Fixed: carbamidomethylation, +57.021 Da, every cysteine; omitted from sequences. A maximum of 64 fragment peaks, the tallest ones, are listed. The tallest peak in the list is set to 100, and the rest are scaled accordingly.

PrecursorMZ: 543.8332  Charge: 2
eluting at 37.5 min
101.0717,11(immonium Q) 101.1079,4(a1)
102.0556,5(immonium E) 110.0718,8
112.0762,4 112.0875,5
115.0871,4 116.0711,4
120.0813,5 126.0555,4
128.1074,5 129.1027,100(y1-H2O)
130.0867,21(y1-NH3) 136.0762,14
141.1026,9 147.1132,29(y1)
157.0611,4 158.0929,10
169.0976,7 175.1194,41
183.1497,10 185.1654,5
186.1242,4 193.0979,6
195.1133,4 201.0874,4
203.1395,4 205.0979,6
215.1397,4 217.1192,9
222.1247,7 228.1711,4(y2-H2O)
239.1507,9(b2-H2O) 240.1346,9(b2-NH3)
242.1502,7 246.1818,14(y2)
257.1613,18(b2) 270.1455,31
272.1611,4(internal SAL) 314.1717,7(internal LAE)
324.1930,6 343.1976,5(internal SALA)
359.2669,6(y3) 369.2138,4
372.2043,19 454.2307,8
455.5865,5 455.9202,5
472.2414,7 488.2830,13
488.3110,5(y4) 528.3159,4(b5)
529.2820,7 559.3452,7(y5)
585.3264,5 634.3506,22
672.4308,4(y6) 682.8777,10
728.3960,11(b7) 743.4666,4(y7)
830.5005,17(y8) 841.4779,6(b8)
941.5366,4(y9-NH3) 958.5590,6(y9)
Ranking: {"KQSALAELVK": "very high, 99%"}
Modified residues: none | Monoisotopic mass: 1085.6445 Da | Share of listed intensity explained: 48% | Protein: Albumin (ALB, P35747) | Protein positions: 548-557 | Taxon: Equus caballus | Measured neutral mass: 1085.652 Da | Order not shown by the fragments: none

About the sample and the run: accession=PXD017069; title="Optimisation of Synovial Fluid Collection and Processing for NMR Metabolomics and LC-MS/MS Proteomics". Species sampled: Equus caballus. Conditions of this sample: material: synovial fluid; digestion: Lys-C then trypsin. Digestion of the proteins employed trypsin. Mass spectrometer: Q Exactive.